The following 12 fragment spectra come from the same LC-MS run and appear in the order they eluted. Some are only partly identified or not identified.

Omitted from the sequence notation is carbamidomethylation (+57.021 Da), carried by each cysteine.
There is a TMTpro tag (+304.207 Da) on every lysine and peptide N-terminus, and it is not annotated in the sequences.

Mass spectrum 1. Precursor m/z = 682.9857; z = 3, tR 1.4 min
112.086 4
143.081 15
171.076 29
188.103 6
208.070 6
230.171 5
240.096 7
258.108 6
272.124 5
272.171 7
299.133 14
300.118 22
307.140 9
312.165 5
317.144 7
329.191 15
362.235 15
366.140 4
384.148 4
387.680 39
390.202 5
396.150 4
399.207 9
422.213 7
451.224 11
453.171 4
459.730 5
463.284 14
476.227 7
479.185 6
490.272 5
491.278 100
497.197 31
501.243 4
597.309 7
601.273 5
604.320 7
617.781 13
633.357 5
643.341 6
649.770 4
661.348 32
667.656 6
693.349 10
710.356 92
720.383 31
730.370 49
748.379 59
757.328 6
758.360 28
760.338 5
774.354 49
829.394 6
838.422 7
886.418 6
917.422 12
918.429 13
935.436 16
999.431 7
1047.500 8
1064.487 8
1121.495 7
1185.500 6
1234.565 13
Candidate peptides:
1. GEP[+15.9949]GSPGENGAP[+15.9949]GQM[+15.9949]GPR 35%
2. GEP[+15.9949]GSP[+15.9949]GENGAPGQM[+15.9949]GPR 30%
3. GEP[+15.9949]GSP[+15.9949]GENGAP[+15.9949]GQMGPR 10%
Localization is not certain.
Fragment annotation under the best match: immonium R-NH3 = 112.086, P[+15.9949]G-CO internal = 143.081, P[+15.9949]G internal = 171.076, P[+15.9949]GS-H2O internal = 240.096, P[+15.9949]GS internal = 258.108, y2+ = 272.171, P[+15.9949]GQ internal = 299.133, EP[+15.9949]G internal = 300.118, y3-NH3+ = 312.165, y3+ = 329.191, b1+ = 362.235, y7++ = 387.680, a2+ = 463.284, y4+ = 476.227, b2+ = 491.278, y6-CH4SO+ = 597.309, b3+ = 604.320, b4-H2O+ = 643.341, b4+ = 661.348, y7-CH4SO+ = 710.356, a5+ = 720.383, b5-H2O+ = 730.370, b5+ = 748.379, y7-NH3+ = 757.328, y7+ = 774.354, y10-NH3+ = 999.431, y12-NH3+ = 1185.500

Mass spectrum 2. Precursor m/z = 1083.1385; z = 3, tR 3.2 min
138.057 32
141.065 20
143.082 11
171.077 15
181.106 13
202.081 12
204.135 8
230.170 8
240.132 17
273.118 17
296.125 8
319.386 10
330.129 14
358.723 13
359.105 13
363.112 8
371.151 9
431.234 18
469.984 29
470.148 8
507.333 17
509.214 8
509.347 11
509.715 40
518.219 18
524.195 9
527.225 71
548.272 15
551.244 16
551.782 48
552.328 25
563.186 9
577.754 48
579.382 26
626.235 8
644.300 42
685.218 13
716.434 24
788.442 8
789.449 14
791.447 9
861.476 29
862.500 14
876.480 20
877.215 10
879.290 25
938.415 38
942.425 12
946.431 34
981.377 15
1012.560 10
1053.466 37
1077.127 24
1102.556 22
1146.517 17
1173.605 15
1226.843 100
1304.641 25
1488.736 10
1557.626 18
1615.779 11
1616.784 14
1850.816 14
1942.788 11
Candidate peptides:
1. GADCTEDVDECAMANSNPCEHAGK picked at isotope +1 70%
Fragment annotation: y4++ = 358.723, y7++ = 551.782, y3+ = 579.382, y4+ = 716.434, b6+ = 938.415, parent-NH3+++ = 1077.127, y7+ = 1102.556, y11+ = 1488.736, y14+ = 1850.816

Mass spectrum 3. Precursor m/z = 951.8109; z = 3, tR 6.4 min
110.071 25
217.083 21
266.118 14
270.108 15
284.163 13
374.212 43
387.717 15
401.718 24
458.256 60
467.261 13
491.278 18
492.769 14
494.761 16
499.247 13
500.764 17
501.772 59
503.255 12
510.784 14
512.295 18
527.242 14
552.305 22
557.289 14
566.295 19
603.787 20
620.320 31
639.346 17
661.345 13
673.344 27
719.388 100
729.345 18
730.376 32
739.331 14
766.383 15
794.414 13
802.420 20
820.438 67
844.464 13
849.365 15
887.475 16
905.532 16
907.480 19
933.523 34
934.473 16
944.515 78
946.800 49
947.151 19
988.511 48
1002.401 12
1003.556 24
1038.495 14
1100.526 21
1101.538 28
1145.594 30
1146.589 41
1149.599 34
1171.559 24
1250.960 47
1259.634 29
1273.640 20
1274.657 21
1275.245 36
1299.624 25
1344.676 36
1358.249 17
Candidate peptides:
1. ADEVTLSEAGSTAGAAETRGAVEGAAR picked at isotope +2 90%
Species: Homo sapiens
Fragment annotation: y4+ = 374.212, b2+ = 491.278, y5+ = 503.255, b3+ = 620.320, b4+ = 719.388, y8+ = 730.376, b5-H2O+ = 802.420, b5+ = 820.438, b6+ = 933.523, b8+ = 1149.599, b10-H2O+ = 1259.634

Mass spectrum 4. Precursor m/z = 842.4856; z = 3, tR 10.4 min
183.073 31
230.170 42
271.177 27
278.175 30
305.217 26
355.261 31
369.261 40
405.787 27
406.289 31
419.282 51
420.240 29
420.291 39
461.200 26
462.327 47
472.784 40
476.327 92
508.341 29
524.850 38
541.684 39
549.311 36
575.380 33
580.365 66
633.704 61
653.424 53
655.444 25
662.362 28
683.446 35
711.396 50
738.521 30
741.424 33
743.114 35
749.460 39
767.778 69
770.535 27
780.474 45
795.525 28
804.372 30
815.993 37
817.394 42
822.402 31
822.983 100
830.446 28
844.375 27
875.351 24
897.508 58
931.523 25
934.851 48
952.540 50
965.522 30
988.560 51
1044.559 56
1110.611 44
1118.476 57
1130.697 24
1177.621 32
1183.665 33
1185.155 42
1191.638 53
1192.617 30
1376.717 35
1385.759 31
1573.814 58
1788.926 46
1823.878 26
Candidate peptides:
1. KTLPTPSPEAYQAMLLR picked at isotope +1 99%
Fragment annotation: y2-NH3+ = 271.177, cleaved tag = 305.217, b1++ = 369.261, PEAY internal = 461.200, b3++ = 476.327, b4++ = 524.850, b5++ = 575.380, b9++ = 780.474, b10++ = 815.993, b11++ = 897.508, b12-H2O++ = 952.540, y8+ = 965.522, b13-NH3++ = 988.560, b15-NH3++ = 1110.611, y10+ = 1191.638, y14+ = 1573.814

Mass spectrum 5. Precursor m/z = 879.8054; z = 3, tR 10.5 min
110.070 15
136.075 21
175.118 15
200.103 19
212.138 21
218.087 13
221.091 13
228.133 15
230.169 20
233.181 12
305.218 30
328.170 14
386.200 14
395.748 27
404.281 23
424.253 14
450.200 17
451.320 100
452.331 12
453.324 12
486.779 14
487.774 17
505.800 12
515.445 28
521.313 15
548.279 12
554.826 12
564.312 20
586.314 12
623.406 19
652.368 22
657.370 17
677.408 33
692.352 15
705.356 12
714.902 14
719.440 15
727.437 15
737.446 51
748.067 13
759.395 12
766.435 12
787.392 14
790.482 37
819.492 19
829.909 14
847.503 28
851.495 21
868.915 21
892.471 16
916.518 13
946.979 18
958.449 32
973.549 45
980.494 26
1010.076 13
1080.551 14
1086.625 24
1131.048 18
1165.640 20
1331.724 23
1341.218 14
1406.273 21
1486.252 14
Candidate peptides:
1. QPFLGTLQDNLIEMDILGASR picked at isotope +2 40%
Fragment annotation: y1+ = 175.118, cleaved tag = 305.218, b3+ = 677.408, b4+ = 790.482, b5+ = 847.503, y12+ = 1331.724

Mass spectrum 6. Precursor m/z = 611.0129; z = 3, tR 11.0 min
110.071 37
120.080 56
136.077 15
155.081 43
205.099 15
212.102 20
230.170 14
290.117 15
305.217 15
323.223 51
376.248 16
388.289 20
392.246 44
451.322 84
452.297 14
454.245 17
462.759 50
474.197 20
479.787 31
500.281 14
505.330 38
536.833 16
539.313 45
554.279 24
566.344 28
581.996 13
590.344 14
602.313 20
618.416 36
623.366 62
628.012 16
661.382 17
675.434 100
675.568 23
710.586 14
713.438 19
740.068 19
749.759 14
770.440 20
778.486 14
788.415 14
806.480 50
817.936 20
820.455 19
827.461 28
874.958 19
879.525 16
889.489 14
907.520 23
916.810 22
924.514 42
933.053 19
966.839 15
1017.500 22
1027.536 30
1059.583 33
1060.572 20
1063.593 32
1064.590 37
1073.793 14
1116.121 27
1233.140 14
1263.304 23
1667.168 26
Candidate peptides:
1. SILGMTPGFGDK 99%
Mass error: -2.1 ppm
Species: Homo sapiens
Fragment annotation: immonium F = 120.080, GMT internal = 290.117, cleaved tag = 305.217, b1+ = 392.246, y1+ = 451.322, y6-NH3++ = 454.245, y6++ = 462.759, PGFGD internal = 474.197, b2+ = 505.330, y2+ = 566.344, b3+ = 618.416, y3+ = 623.366, b4+ = 675.434, y4+ = 770.440, a5+ = 778.486, b5+ = 806.480, y5+ = 827.461, a6+ = 879.525, b6+ = 907.520, y6+ = 924.514

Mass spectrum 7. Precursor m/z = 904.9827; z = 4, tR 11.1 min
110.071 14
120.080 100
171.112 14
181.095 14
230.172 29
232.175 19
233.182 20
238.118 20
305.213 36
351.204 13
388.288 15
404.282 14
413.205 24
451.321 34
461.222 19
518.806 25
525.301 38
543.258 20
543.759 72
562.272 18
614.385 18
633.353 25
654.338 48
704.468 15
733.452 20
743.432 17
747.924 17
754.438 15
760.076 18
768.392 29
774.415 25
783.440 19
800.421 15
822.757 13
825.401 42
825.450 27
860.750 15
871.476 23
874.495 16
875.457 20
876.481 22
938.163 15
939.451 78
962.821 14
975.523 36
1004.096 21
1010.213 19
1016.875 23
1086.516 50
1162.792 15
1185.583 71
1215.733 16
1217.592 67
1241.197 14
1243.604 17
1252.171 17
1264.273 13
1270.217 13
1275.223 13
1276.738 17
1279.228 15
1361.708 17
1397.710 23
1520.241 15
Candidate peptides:
1. GYENGNFVGPTIISNVKPNMTCYK picked at isotope +1 99%
Species: Homo sapiens
Fragment annotation: immonium F = 120.080, cleaved tag = 305.213, y1+ = 451.321, b2+ = 525.301, y2+ = 614.385, b3+ = 654.338, SNVK internal = 733.452, b4+ = 768.392, y3+ = 774.415, b5+ = 825.401, y8++ = 825.450, y4+ = 875.457, b6+ = 939.451, y11++ = 975.523, b7+ = 1086.516, b8+ = 1185.583, y7+ = 1217.592

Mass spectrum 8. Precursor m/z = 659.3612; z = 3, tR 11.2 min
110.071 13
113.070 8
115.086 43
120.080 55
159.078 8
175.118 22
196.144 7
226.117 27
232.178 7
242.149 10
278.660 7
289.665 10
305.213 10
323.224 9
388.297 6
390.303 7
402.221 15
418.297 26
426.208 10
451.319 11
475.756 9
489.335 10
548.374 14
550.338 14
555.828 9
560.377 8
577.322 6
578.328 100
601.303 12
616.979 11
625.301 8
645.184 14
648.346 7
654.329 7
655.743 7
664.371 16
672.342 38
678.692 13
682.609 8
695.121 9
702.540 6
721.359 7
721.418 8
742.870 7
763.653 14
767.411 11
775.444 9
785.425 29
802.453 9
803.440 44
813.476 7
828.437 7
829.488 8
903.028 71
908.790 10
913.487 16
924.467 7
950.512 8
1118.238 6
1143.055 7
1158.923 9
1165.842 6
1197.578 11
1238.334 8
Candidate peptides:
1. LCPQFLQLASANT[-18.0106]AR 80%
2. LCPQFLQLAS[-18.0106]ANTAR 5%
Localization is not certain.
Species: Homo sapiens
Fragment annotation under the best match: immonium F = 120.080, AS internal = 159.078, y1+ = 175.118, PQ internal = 226.117, LQ internal = 242.149, cleaved tag = 305.213, a1+ = 390.303, b1+ = 418.297, y4-NH3+ = 426.208, a2+ = 550.338, b2+ = 578.328, y6+ = 601.303, y7-H2O+ = 654.329, y7+ = 672.342, y8-H2O+ = 767.411, a4+ = 775.444, y8+ = 785.425, b4+ = 803.440, y9+ = 913.487, b5+ = 950.512

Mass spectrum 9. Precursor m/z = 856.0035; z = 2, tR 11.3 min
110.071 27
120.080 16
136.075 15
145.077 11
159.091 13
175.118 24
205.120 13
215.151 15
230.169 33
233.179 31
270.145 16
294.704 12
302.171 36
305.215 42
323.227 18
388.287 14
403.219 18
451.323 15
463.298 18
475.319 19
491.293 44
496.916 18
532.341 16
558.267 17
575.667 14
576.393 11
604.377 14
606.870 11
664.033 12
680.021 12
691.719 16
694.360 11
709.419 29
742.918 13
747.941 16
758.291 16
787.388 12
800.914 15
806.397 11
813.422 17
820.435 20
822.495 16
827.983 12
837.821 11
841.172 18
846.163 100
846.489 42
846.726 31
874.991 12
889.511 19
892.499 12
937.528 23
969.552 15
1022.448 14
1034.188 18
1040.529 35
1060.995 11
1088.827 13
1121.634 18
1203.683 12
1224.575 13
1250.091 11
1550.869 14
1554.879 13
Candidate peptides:
1. WIGLDLSNGK 99%
Mass error: -2.2 ppm
Species: Homo sapiens
Fragment annotation: immonium W = 159.091, cleaved tag = 305.215, y1+ = 451.323, a1+ = 463.298, b1+ = 491.293, a2+ = 576.393, b2+ = 604.377, y4+ = 709.419, y5+ = 822.495, b5+ = 889.511, y6+ = 937.528, b8+ = 1203.683

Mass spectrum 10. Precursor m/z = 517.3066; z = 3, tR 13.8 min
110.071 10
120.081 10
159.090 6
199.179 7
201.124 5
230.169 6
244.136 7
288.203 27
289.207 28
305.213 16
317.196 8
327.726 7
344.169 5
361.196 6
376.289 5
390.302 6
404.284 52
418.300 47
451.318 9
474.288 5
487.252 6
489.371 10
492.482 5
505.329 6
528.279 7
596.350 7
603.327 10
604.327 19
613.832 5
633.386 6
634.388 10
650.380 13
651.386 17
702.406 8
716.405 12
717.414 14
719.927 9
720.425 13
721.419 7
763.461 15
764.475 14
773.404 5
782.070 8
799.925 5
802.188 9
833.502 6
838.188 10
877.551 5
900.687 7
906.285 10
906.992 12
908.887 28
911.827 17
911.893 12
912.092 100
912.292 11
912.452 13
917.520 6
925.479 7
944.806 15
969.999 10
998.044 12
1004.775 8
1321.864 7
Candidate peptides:
1. LSQSLLELWR picked at isotope +1 99%
Species: Homo sapiens
Fragment annotation: immonium W = 159.090, cleaved tag = 305.213, y2-NH3+ = 344.169, y2+ = 361.196, a1+ = 390.302, b1+ = 418.300, y3+ = 474.288, b2+ = 505.329, y4+ = 603.327, y4+ isotope = 604.327, b3+ = 633.386, b3+ isotope = 634.388, b4-H2O+ = 702.406, y5+ = 716.405, y5+ isotope = 717.414, b4+ = 720.425, b5+ = 833.502

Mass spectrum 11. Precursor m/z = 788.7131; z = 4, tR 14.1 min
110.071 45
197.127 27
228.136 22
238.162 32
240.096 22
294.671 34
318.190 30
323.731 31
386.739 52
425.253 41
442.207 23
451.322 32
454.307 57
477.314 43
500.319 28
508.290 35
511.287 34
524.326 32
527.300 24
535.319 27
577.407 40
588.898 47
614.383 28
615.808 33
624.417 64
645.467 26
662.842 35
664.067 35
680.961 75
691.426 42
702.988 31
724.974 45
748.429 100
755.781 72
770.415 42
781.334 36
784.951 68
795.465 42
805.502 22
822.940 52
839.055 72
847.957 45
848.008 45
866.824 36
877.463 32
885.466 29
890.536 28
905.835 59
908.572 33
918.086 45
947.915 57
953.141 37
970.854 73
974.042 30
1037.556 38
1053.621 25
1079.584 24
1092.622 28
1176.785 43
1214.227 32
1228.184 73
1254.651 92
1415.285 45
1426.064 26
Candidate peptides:
1. NVKLIALSIDSVEDHLAWSK picked at isotope +1 75%
Fragment annotation: immonium H = 110.071, y1+ = 451.322, b2-H2O+ = 500.319, b5++ = 588.898, b6++ = 624.417, b7++ = 680.961, b15+++ = 748.429, y4+ = 795.465, y5-H2O+ = 890.536, b14++ = 1053.621, b5+ = 1176.785

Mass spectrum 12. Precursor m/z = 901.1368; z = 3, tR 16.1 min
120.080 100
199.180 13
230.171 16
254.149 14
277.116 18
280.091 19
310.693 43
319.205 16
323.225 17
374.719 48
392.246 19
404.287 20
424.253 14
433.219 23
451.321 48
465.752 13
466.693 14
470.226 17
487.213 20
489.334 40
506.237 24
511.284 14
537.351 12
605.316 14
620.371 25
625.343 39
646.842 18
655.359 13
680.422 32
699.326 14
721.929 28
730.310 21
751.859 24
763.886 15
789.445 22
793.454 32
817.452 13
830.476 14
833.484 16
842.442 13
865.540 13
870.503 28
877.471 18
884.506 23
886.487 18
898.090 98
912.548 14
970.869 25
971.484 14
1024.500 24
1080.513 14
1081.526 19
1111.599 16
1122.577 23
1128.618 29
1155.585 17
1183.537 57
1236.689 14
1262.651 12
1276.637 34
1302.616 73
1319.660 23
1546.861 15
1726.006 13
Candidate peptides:
1. LAMQEFMILPVGAAN[+0.9840]FREAMR picked at isotope +1 55%
Fragment annotation: immonium F = 120.080, PVG internal = 254.149, FRE internal = 433.219, b2+ = 489.334, y4+ = 506.237, b3+ = 620.371, b5+ = 877.471, b7+ = 1155.585, y12-NH3+ = 1302.616, y12+ = 1319.660

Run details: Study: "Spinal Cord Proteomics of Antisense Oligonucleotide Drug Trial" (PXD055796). The sample under study is from Homo sapiens. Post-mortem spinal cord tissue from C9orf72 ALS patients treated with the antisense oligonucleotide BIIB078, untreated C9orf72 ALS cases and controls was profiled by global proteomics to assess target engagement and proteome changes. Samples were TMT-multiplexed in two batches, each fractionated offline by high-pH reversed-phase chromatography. Proteins were cut into peptides with trypsin. Instrument: Orbitrap Astral (fragmentation by HCD).